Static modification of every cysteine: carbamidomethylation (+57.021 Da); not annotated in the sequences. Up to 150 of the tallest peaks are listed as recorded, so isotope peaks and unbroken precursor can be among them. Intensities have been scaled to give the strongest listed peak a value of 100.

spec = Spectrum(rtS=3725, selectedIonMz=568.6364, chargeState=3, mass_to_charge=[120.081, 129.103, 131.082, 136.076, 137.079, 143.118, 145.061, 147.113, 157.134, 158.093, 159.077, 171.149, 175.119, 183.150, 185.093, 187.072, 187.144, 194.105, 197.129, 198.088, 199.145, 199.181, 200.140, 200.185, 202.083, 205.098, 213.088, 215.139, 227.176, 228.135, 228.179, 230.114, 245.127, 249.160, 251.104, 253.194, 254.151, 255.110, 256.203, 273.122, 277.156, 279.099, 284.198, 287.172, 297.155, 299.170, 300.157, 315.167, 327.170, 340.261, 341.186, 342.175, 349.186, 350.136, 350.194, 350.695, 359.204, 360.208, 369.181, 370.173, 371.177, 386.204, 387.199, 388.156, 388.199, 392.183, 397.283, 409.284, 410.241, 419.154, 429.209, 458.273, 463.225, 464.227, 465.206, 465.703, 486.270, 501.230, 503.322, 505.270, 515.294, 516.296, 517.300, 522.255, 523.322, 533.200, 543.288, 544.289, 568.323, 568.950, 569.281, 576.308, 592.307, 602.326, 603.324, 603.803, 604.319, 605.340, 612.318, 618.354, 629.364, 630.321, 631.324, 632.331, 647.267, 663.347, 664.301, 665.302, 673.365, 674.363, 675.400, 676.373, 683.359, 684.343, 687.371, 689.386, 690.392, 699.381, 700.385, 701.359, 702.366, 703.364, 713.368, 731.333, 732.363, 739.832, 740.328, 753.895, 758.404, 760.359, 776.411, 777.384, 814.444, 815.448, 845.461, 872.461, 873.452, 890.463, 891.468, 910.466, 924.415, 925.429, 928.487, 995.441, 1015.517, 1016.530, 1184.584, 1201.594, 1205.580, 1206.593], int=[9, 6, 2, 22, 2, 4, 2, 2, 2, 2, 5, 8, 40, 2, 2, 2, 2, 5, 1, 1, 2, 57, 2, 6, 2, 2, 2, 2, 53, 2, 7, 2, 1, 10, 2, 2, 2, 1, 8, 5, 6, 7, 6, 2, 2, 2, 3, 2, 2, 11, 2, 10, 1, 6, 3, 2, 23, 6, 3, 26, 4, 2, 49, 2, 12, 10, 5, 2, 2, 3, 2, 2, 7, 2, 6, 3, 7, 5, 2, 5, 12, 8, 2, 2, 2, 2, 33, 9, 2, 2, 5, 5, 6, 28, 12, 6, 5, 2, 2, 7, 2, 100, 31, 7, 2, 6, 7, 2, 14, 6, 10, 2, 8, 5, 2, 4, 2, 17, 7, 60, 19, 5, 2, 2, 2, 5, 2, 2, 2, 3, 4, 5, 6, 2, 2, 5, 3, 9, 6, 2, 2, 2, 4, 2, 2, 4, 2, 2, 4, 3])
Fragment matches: Y immonium (136.076), Y immonium+i (137.079), y1-NH3 (158.093), y1 (175.119), a2 (199.181), a2+i (200.185), b2 (227.176), b2+i (228.179), y2-NH3 (245.127), internal GVP (254.151), internal ASN-H2O (255.110), internal ASN (273.122), internal SNL-H2O (297.155), internal SNL (315.167), b3 (340.261), y3-NH3 (342.175), y3 (359.204), y3+i (360.208), internal ASNL (386.204), y4 (458.273), b4 (503.322), y5 (515.294), y5+i (516.296), y5+2i (517.300), y6 (630.321), y6+i (631.324), y6+2i (632.331), b8-H2O (814.444), b8-H2O+i (815.448)
ID: LLIYGASNLEDGVPSR
Match probability: 0.99
Alternatives: none in contention
Modified residues: none; Formula: C75H122N20O25; Matched intensity: 39%; Neutral mass: 1702.887 Da

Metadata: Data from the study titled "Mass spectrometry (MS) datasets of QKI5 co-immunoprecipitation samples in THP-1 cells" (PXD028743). Sample from Homo sapiens. Recorded for this sample: strain: THP-1; material: nuclear lysate; treatment: anti-QKI5 immunoprecipitation. The proteins were cleaved with trypsin. Fragmentation by HCD; spectra measured on Q Exactive.